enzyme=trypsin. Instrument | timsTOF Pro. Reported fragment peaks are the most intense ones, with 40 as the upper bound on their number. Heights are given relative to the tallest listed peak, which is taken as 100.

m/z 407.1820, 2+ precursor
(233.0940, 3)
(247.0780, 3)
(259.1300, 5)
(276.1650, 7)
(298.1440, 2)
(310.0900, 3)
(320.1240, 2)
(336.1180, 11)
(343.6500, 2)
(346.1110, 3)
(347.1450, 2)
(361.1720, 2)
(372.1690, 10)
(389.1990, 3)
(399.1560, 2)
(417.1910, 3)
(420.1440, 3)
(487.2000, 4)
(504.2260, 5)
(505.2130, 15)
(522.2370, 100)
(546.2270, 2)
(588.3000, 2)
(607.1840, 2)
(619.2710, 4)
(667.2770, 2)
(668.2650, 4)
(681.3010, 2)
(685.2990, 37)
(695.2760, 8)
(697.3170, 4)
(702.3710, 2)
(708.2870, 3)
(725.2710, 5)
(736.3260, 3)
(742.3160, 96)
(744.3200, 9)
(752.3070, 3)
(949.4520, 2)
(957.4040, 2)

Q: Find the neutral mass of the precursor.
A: Evaluating 2 × (m/z − 1.00728) gives 812.349 Da.

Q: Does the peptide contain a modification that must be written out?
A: No modifications to list.

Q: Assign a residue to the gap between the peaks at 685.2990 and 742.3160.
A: The gap comes to 57.0170. The residue that fits is glycine (G), residue mass 57.0215.

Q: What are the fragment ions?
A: 276.17 y2 +TR | 522.24 y4 +DM | 685.30 y5 +Y | 742.32 y6 +G | 389.20 y3-H2O | 504.23 y4-H2O | 505.21 y4-NH3 | 667.28 y5-H2O | 668.27 y5-NH3 | 233.09 int(MT) | 336.12 int(GYD)

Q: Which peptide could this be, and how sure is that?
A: AGYDMTR - near certain, 98%